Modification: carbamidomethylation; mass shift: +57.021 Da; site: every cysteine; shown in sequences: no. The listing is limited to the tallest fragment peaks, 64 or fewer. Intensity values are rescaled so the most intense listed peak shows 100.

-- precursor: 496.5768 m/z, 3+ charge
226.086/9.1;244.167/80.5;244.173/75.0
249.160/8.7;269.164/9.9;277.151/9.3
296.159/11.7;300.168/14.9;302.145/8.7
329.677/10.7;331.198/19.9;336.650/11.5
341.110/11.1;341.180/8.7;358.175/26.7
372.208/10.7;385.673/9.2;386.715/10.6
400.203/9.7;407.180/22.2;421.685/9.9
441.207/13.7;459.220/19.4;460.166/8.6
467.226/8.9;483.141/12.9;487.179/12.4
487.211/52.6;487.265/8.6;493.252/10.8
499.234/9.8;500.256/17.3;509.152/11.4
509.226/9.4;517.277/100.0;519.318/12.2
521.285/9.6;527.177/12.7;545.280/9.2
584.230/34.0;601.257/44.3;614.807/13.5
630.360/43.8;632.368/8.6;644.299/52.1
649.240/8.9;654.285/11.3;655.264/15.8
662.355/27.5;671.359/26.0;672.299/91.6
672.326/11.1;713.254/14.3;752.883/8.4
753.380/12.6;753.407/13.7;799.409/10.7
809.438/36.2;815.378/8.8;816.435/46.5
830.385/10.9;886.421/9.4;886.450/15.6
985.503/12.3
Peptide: KGDGENAWLWSPK
Confidence: high
Modified residues: none
Calculated monoisotopic mass: 1486.7205 Da
Precursor mass error: -8.0 ppm
Cleavages seen: 8 of 12
Measured neutral mass: 1486.709 Da
Assignments:
244.17 → y2
300.17 → int(WL)
331.20 → y3
336.65 → b7++
358.18 → b4
400.20 → y6-NH3++
459.22 → a5
487.21 → b5
500.26 → y4-NH3
517.28 → y4
584.23 → b6-NH3
601.26 → b6
630.36 → y5
644.30 → a7
654.29 → b7-H2O
655.26 → b7-NH3
672.30 → b7
799.41 → y6-NH3
816.44 → y6

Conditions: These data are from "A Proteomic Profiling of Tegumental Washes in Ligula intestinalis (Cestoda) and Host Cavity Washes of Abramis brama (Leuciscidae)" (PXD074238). Sample conditions: extract: PBS wash with protease inhibitors. The peptides come from proteins digested with trypsin. Instrument = timsTOF Pro.